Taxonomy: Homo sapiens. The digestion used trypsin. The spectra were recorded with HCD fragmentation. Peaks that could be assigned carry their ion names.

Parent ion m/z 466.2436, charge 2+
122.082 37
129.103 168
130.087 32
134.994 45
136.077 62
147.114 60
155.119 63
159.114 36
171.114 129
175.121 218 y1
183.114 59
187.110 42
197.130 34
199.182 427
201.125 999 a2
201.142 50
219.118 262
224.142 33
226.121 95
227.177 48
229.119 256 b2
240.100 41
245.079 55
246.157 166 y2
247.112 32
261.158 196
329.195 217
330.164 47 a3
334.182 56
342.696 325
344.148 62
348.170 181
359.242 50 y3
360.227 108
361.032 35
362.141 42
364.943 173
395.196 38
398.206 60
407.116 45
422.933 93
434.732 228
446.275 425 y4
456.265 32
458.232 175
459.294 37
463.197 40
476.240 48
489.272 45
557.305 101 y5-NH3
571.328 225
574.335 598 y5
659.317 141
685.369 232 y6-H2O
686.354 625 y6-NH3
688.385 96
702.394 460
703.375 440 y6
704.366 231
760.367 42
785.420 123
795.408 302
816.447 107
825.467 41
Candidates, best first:
1. DLQ(deam)QSIAR 85%
Explained intensity: 42% | From protein: Programmed cell death 6-interacting protein (PDCD6IP, Q8WUM4) | Position in protein: 708-715 | Residues the ladder does not order: D1-L2